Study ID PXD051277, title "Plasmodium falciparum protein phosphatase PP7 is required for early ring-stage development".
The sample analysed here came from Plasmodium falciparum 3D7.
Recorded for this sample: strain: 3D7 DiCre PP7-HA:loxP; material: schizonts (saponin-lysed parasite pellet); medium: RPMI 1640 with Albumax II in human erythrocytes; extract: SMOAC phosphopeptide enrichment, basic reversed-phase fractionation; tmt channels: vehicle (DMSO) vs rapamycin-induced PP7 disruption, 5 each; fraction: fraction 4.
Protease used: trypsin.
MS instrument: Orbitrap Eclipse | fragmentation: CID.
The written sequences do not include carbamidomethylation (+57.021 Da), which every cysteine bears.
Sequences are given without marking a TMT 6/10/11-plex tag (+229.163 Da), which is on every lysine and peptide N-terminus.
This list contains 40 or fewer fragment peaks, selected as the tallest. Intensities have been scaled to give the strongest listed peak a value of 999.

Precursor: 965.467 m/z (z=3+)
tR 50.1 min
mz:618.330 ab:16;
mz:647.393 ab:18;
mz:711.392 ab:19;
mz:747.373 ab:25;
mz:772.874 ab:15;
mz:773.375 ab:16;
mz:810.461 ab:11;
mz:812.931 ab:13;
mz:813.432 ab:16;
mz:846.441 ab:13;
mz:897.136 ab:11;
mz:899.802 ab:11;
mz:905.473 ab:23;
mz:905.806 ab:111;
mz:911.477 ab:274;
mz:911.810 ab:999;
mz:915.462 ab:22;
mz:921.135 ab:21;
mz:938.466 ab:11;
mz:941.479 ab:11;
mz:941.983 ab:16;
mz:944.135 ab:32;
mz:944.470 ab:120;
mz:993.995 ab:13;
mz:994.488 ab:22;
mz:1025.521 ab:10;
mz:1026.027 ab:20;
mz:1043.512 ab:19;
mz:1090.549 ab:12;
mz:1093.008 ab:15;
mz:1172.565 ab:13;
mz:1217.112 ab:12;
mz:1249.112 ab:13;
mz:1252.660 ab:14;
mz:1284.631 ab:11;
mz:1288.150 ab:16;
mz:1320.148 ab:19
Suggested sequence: ASTEEVS[Phospho]QERSENSIQVSM[Oxidation]TK [fairly high]
Modifications: phosphorylation on S7 and oxidation on M19
Intensity explained: 14%
Cleavages seen: 7 of 20
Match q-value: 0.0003
Observed mass: 2893.379 Da
Interpreted peaks: 618.330 b4, 647.393 y4-CH4SO, 711.392 y4, 747.373 b5, 772.874 b12-H3PO4 2+, 773.375 b12-H3PO4 2+ isotope, 810.461 y5, 812.931 y12 2+, 813.432 y12 2+ isotope, 846.441 b6, 915.462 b7-H3PO4, 941.479 y14 2+, 941.983 y14 2+ isotope, 944.135 precursor-CH4SO 3+, 1025.521 y16-H3PO4 2+, 1026.027 y16-H3PO4 2+ isotope, 1172.565 b9-H3PO4